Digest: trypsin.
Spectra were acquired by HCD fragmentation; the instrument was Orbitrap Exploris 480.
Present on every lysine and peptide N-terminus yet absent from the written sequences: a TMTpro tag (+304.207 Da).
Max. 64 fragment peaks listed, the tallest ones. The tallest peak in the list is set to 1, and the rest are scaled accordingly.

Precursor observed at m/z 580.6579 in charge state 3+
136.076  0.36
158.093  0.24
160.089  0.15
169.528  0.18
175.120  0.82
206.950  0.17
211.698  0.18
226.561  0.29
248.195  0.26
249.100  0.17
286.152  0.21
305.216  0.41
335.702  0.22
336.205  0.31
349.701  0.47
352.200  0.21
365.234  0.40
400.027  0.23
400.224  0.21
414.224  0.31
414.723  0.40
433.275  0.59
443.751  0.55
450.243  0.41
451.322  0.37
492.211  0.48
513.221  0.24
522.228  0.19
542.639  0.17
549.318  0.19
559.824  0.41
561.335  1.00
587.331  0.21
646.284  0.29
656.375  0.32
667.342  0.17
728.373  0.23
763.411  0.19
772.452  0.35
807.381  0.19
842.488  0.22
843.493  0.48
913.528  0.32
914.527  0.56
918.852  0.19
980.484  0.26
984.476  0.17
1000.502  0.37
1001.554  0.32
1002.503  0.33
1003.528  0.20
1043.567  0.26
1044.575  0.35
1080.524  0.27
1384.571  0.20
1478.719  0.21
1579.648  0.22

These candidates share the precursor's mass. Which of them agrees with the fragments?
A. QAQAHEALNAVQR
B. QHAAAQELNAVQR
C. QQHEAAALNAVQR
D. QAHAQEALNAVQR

It is C, QQHEAAALNAVQR. The b and y ion matches total 3 for A, 3 for B, 8 for C and 3 for D.

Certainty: 99%
Ion assignments:
- y1-NH3, 158.09
- y1, 175.12
- y2-NH3, 286.15
- tag ion, 305.22
- b3++, 349.70
- b4++, 414.22
- b1, 433.28
- b2, 561.34
- y5, 587.33
- y8, 842.49
- y9, 913.53